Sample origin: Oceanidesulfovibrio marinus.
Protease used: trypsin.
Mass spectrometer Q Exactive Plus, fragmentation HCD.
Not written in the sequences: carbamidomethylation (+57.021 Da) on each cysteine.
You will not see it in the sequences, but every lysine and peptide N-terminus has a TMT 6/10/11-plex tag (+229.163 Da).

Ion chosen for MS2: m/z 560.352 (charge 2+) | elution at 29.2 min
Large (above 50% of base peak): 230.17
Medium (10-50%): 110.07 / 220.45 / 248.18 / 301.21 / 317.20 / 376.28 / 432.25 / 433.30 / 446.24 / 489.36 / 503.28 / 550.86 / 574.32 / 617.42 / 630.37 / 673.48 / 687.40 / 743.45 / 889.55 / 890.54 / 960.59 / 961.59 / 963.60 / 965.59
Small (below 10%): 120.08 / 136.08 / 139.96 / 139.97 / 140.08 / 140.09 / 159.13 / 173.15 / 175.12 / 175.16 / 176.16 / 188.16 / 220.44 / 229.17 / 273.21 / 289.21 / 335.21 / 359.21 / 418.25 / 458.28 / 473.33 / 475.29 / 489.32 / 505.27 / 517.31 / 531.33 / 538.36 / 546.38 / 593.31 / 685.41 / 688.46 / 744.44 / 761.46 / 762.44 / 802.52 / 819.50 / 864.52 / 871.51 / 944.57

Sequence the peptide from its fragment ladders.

The precursor ion (m/z 560.352, charge 2+) has a neutral mass of 1118.689 Da.

We read the y series from the C-terminus, starting from water plus a proton (19.018):
y1 376.28: +357.26 = K(+229.16)
y2 433.30: +57.02 = G
y3 546.38: +113.08 = L/I
y4 617.42: +71.04 = A
y5 688.46: +71.04 = A
y6 819.50: +131.04 = M
From the last y ion to the whole peptide (MH+): 300.20 = A with the terminal +229.16

Reading from the N-terminal end, the b series starts at a proton (1.007):
b1 301.21: +300.20 = A with the terminal +229.16
b2 432.25: +131.04 = M
b3 503.28: +71.03 = A
b4 574.32: +71.04 = A
b5 687.40: +113.08 = L/I
The last b ion falls 414.29 short of MH+ minus water, which corresponds to tentatively G + K(+229.16), order unknown

Match: AMAALGK, calculated mass 1118.689 Da. The steps do not tell L from I, so the letters chosen there are not shown by the ladders.

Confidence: near certain
Fragment matches:
mz,ion
230.17,cleaved tag
273.21,a(1)
301.21,b(1)
376.28,y(1)
432.25,b(2)
433.30,y(2)
475.29,a(3)
503.28,b(3)
546.38,y(3)
574.32,b(4)
617.42,y(4)
687.40,b(5)
688.46,y(5)
819.50,y(6)